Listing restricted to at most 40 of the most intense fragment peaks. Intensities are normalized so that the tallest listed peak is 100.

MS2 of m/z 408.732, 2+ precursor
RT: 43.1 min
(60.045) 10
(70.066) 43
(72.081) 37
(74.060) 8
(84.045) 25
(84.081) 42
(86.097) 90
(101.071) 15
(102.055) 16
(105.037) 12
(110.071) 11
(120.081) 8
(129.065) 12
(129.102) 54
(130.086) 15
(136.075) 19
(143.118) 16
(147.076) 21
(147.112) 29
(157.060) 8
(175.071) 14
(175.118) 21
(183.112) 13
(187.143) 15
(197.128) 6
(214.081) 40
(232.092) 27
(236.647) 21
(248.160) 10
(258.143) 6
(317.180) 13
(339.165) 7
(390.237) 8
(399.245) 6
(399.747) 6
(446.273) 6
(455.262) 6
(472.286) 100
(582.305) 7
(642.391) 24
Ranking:
1. SSGLPVTR | 0.98
Modifications: none | Chemical formula: C34H61N11O12 | Theoretical neutral mass: 815.4501 Da | Bond coverage: 4 of 7 | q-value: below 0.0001 | Measured neutral mass: 815.449 Da | Residues the ladder does not order: P5-T7
Identified fragments:
(60.045) 10 = a1
(70.066) 43 = imm. P
(72.081) 37 = imm. V
(74.060) 8 = imm. T
(84.045) 25 = none
(84.081) 42 = none
(86.097) 90 = imm. L/I
(101.071) 15 = none
(102.055) 16 = none
(105.037) 12 = none
(110.071) 11 = none
(120.081) 8 = none
(129.065) 12 = none
(129.102) 54 = none
(130.086) 15 = none
(136.075) 19 = none
(143.118) 16 = none
(147.076) 21 = a2
(147.112) 29 = none
(157.060) 8 = b2-H2O
(175.071) 14 = b2
(175.118) 21 = y1
(183.112) 13 = none
(187.143) 15 = none
(197.128) 6 = int PV
(214.081) 40 = b3-H2O
(232.092) 27 = b3
(236.647) 21 = y4++
(248.160) 10 = none
(258.143) 6 = int SGL
(317.180) 13 = none
(339.165) 7 = none
(390.237) 8 = none
(399.245) 6 = none
(399.747) 6 = none
(446.273) 6 = none
(455.262) 6 = y4-NH3
(472.286) 100 = y4
(582.305) 7 = none
(642.391) 24 = y6

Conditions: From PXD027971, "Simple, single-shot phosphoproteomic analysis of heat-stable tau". The study's record names Macaca mulatta and Rattus norvegicus. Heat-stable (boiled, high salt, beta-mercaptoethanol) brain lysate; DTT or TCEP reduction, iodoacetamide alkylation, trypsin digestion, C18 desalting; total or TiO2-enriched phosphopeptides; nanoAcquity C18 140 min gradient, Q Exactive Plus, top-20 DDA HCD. The sample: material: dorsolateral prefrontal cortex; time: 25.3 years of age; age group: aged; extract: heat-stable fraction, total lysate (unenriched). Protease for the digest: trypsin.